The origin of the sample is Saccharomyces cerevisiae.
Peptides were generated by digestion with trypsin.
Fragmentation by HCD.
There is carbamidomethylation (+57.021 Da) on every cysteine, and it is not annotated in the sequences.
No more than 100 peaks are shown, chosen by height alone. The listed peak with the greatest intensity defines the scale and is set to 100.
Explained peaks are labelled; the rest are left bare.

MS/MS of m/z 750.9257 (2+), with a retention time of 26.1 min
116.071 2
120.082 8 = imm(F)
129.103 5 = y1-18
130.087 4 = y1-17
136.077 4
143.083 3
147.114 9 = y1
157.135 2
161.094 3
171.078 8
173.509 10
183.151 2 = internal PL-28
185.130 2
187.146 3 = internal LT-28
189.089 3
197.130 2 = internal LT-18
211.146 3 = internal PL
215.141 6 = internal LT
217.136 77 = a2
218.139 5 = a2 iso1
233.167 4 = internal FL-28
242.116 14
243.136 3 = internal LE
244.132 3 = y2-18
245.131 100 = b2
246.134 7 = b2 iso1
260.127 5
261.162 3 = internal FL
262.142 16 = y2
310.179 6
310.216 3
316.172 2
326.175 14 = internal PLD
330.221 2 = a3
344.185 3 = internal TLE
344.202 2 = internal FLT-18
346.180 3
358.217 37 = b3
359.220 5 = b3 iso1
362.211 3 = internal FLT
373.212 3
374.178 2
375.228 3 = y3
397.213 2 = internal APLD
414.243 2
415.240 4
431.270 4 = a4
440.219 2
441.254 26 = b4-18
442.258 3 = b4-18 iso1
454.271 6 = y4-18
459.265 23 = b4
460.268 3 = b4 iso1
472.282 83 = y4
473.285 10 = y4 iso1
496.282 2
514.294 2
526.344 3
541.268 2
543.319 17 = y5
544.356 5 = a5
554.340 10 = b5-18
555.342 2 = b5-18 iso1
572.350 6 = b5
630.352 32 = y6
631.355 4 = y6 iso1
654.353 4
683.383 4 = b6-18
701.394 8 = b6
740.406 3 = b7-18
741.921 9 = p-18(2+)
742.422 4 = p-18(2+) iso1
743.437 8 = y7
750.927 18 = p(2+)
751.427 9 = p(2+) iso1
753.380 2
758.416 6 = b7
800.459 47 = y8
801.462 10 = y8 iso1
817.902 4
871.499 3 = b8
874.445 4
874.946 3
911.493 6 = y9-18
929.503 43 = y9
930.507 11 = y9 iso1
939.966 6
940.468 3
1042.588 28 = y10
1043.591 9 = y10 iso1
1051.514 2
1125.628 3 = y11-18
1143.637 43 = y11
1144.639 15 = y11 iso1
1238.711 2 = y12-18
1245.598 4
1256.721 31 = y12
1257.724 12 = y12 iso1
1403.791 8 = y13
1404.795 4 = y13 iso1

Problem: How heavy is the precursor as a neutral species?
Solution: That works out to 1499.837 Da: (m/z − 1.00728) × 2.

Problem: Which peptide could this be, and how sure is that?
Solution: PFLTLEGISAPLDK
Match confidence: almost certain, 99%
Competing matches: n/a